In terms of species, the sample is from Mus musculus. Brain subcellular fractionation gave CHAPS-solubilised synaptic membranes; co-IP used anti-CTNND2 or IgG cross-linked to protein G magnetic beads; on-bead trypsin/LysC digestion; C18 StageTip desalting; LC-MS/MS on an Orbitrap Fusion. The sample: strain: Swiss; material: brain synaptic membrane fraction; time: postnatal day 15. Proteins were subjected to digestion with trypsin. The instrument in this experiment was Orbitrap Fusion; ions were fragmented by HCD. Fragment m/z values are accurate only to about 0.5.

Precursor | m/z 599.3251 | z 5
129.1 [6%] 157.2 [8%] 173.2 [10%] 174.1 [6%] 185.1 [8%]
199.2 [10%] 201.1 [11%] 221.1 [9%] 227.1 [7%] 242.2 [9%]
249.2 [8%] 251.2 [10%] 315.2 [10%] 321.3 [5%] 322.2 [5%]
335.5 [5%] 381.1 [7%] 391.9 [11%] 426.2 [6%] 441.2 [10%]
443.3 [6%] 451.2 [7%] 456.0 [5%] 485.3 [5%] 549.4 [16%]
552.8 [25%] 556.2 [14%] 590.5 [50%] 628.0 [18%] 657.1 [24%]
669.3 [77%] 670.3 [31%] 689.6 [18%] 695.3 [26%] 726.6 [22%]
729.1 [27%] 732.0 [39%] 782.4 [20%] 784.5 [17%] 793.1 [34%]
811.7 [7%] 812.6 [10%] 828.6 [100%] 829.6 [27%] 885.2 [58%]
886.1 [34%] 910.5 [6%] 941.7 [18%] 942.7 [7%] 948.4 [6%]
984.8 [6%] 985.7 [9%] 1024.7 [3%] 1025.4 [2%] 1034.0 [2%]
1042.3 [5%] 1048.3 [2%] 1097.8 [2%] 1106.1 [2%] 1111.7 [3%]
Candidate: IHAEFALQNSLLAQEEQRQLQRLEK
Probability: 99%
PTMs: none
Molecular formula: C130H214N40O41
Protein: E3 ubiquitin-protein ligase TRIM21 (Trim21, Q62191)
Species: Mus musculus
Measured neutral mass: 2991.589 Da
Fragment assignments:
- 828.6: y13(2+)
- 669.3: b6 or b12(2+)
- 885.2: y14(2+)
- 590.5: y14(3+)
- 793.1: y12(2+)
- 729.1: y11(2+)
- 695.3: y17(3+)
- 552.8: y13(3+)
- 657.1: y16(3+)
- 782.4: b7
- 941.7: y15(2+)
- 628.0: y15(3+)
- 556.2: b10(2+)
- 391.9: b7(2+)
- 251.2: b2
- 451.2: b4
- 129.1: y1-18
- 910.5: b8
- 1042.3: y17(2+)
- 456.0: b8(2+)
- 335.5: b6(2+)
- 1024.7: b9
- 1111.7: b10